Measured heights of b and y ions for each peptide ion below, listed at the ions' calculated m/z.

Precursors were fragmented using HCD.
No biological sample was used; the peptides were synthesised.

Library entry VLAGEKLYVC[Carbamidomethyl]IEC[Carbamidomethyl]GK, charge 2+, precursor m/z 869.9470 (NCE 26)
147.113: 460 = y1, 204.134: 1481 = y2, 213.160: 1882 = b2, 284.197: 534 = b3, 341.218: 316 = b4, 364.165: 5474 = y3
470.261: 2242 = b5, 493.208: 2925 = y4, 567.305: 367 = b10²⁺, 598.356: 1937 = b6, 606.292: 910 = y5, 623.847: 283 = b11²⁺
635.320: 1014 = y10²⁺, 688.368: 214 = b12²⁺, 699.841: 596 = y11²⁺, 711.440: 4580 = b7, 728.352: 2979 = y12²⁺, 763.871: 10000 = y13²⁺
766.322: 4956 = y6, 820.413: 2479 = y14²⁺, 865.391: 4141 = y7, 874.503: 2366 = b8, 973.572: 3254 = b9, 1028.454: 7129 = y8
1133.602: 1118 = b10, 1141.538: 5591 = y9, 1246.686: 1317 = b11, 1269.633: 2908 = y10, 1375.729: 2157 = b12, 1398.676: 594 = y11
1455.697: 1161 = y12, 1526.734: 1676 = y13, 1535.760: 931 = b13, 1592.781: 482 = b14

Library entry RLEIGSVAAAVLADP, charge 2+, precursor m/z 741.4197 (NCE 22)
116.071: 2646 = y1, 231.098: 6377 = y2, 302.135: 632 = y3, 415.219: 1254 = y4, 449.261: 641 = b9²⁺, 484.780: 4155 = b10²⁺
534.314: 10000 = b11²⁺, 590.856: 7744 = b12²⁺, 626.375: 5112 = b13²⁺, 683.888: 3655 = b14²⁺, 755.441: 486 = b7, 826.467: 607 = y9
826.478: 607 = b8, 897.515: 1062 = b9, 968.552: 2220 = b10, 1067.621: 4001 = b11, 1180.705: 1115 = b12, 1251.742: 2161 = b13
1366.769: 2534 = b14

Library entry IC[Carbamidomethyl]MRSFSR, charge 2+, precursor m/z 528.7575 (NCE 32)
175.119: 10000 = y1, 274.122: 2365 = b2, 392.200: 2159 = y6²⁺, 409.219: 643 = y3, 472.215: 915 = y7²⁺, 496.251: 6172 = y4
561.264: 571 = b4, 648.296: 652 = b5, 795.364: 713 = b6, 882.396: 1732 = b7

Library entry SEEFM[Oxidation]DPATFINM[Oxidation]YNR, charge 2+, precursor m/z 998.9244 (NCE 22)
175.119: 745 = y1, 217.082: 528 = b2, 289.162: 1003 = y2, 346.124: 1260 = b3, 452.225: 1375 = y3, 493.193: 1326 = b4
599.261: 1086 = y4, 621.800: 577 = y10²⁺, 640.228: 1970 = b5, 713.304: 5698 = y5, 752.832: 1108 = y12²⁺, 755.255: 5664 = b6
826.366: 6626 = y13²⁺, 826.388: 6626 = y6, 890.887: 2434 = y14²⁺, 923.345: 1716 = b8, 955.408: 220 = y15²⁺, 973.456: 5039 = y7
1024.393: 2152 = b9, 1074.504: 3677 = y8, 1145.541: 726 = y9, 1171.461: 1223 = b10, 1242.594: 10000 = y10, 1284.545: 2283 = b11
1357.620: 3831 = y11, 1398.588: 200 = b12, 1504.656: 1410 = y12, 1545.624: 479 = b13, 1651.724: 398 = y13, 1708.687: 214 = b14
1822.730: 195 = b15

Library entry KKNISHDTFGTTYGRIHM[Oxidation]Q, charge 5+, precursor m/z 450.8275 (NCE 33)
129.102: 10000 = b2²⁺, 147.076: 4956 = y1, 186.124: 280 = b3²⁺, 257.197: 478 = b2, 275.152: 152 = b7³⁺, 294.112: 3303 = y2
308.835: 659 = b8³⁺, 341.168: 247 = y8³⁺, 354.711: 1133 = b6²⁺, 371.240: 250 = b3, 374.850: 121 = y9³⁺, 379.192: 1644 = y6²⁺
410.547: 147 = b11³⁺, 412.225: 3403 = b7²⁺, 431.171: 504 = y3, 444.230: 892 = b12³⁺, 460.724: 5225 = y7²⁺, 462.749: 5352 = b8²⁺
511.248: 5010 = y8²⁺, 536.283: 1144 = b9²⁺, 544.255: 453 = y4, 561.772: 999 = y9²⁺, 564.793: 2084 = b10²⁺, 590.282: 2053 = y10²⁺
615.317: 378 = b11²⁺, 708.415: 245 = b6, 757.377: 1066 = y6, 823.442: 243 = b7, 920.441: 407 = y7

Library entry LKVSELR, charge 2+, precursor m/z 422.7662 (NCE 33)
175.119: 897 = y1, 242.186: 1190 = b2, 288.203: 1570 = y2, 341.255: 594 = b3, 366.224: 2590 = y6²⁺, 417.246: 251 = y3
504.278: 3381 = y4, 557.329: 50 = b5, 603.346: 10000 = y5, 731.441: 865 = y6

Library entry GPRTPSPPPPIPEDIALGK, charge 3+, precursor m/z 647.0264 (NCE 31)
147.113: 1608 = y1, 155.081: 775 = b2, 159.113: 261 = y3²⁺, 204.134: 1323 = y2, 255.145: 352 = b5²⁺, 298.661: 366 = b6²⁺
311.183: 311 = b3, 317.218: 818 = y3, 347.188: 8647 = b7²⁺, 388.255: 942 = y4, 395.714: 10000 = b8²⁺, 412.230: 393 = b4
421.735: 2815 = y8²⁺, 444.240: 6343 = b9²⁺, 492.767: 4236 = b10²⁺, 501.340: 734 = y5, 509.283: 566 = b5, 526.803: 327 = y10²⁺
549.309: 1187 = b11²⁺, 575.329: 4375 = y11²⁺, 596.315: 6235 = b6, 616.366: 555 = y6, 623.856: 2271 = y12²⁺, 672.382: 3232 = y13²⁺
693.368: 2462 = b7, 745.409: 486 = y7, 790.421: 1207 = b8, 814.948: 319 = y16²⁺, 842.462: 8745 = y8, 955.546: 581 = y9
1052.599: 4746 = y10, 1097.610: 864 = b11, 1149.651: 5928 = y11, 1246.704: 773 = y12